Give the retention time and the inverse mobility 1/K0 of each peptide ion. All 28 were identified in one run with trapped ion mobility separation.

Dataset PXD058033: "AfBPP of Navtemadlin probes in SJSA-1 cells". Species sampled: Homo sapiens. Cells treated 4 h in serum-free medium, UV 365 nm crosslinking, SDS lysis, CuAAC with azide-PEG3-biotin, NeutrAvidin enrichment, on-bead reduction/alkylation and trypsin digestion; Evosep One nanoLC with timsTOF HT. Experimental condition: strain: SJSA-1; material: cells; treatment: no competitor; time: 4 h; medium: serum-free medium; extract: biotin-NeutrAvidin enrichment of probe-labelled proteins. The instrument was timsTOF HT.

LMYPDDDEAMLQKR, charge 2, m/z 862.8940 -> 1/K0 1.145, RT 9.4 min
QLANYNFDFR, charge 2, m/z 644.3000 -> 1/K0 0.961, RT 13.0 min
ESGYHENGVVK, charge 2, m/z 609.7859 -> 1/K0 0.919, RT 3.4 min
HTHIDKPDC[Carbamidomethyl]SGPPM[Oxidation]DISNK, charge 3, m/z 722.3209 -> 1/K0 0.938, RT 4.6 min
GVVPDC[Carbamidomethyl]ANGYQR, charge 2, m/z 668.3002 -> 1/K0 0.953, RT 6.6 min
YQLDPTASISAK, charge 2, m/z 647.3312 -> 1/K0 1.003, RT 9.4 min
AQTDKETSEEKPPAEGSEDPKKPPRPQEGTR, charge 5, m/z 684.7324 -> 1/K0 0.971, RT 3.7 min
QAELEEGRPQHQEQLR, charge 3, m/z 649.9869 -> 1/K0 0.903, RT 4.6 min
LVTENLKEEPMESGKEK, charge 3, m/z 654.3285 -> 1/K0 0.968, RT 6.8 min
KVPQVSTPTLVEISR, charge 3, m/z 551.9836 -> 1/K0 0.875, RT 11.7 min
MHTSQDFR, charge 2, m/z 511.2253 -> 1/K0 0.860, RT 3.6 min
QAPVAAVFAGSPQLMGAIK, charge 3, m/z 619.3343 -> 1/K0 0.981, RT 18.1 min
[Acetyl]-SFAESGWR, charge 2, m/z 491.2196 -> 1/K0 0.893, RT 12.0 min
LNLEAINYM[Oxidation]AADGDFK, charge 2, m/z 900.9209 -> 1/K0 1.139, RT 14.9 min
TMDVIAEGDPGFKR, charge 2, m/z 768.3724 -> 1/K0 1.131, RT 9.3 min
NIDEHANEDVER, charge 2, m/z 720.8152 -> 1/K0 0.982, RT 4.0 min
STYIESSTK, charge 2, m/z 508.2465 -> 1/K0 0.861, RT 4.1 min
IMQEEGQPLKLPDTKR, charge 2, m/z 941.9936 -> 1/K0 1.172, RT 8.0 min
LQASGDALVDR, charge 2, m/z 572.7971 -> 1/K0 0.921, RT 7.1 min
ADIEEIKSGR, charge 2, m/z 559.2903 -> 1/K0 0.927, RT 4.8 min
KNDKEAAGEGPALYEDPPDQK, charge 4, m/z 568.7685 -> 1/K0 0.917, RT 6.3 min
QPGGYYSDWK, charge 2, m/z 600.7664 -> 1/K0 0.970, RT 9.0 min
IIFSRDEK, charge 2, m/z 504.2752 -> 1/K0 0.917, RT 5.8 min
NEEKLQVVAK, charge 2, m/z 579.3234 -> 1/K0 0.956, RT 5.1 min
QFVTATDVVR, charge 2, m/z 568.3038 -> 1/K0 0.955, RT 9.3 min
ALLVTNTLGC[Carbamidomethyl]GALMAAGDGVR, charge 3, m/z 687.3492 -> 1/K0 1.017, RT 17.5 min
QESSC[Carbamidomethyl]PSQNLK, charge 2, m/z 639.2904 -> 1/K0 0.933, RT 3.3 min
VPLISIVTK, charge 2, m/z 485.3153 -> 1/K0 0.895, RT 14.5 min